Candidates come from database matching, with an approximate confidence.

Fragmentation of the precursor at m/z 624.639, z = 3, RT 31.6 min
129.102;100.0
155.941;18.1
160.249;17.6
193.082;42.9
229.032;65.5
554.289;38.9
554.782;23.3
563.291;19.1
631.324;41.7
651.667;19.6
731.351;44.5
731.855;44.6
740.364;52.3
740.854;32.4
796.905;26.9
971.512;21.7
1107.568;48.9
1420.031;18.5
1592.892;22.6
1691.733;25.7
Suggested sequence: KNRSDIGAHQPGMSLSSS
Match confidence: highly likely
Mods: none
Molecular formula: C75H126N26O28S
Bonds covered: 5 of 17
Species: Homo sapiens
Observed mass: 1870.895 Da
Residues the ladder does not order: K1-Q10, P11-G12, M13-S14
Peak assignments: b14²⁺ at 740.364, b10 at 1107.568, b14-NH3²⁺ at 731.855, b14-H2O²⁺ at 731.351, y2 at 193.082, b12²⁺ at 631.324, b10²⁺ at 554.289, b15²⁺ at 796.905

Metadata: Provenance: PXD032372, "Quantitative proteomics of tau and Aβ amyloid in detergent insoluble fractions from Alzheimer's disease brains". Species sampled: Homo sapiens. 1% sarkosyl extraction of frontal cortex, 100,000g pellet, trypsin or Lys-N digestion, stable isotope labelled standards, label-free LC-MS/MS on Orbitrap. Conditions of this sample: material: frontal cortex; clinical group: Alzheimer's disease. Cleavage enzyme: Lys-N. Fragmentation: HCD; instrument: Orbitrap Eclipse.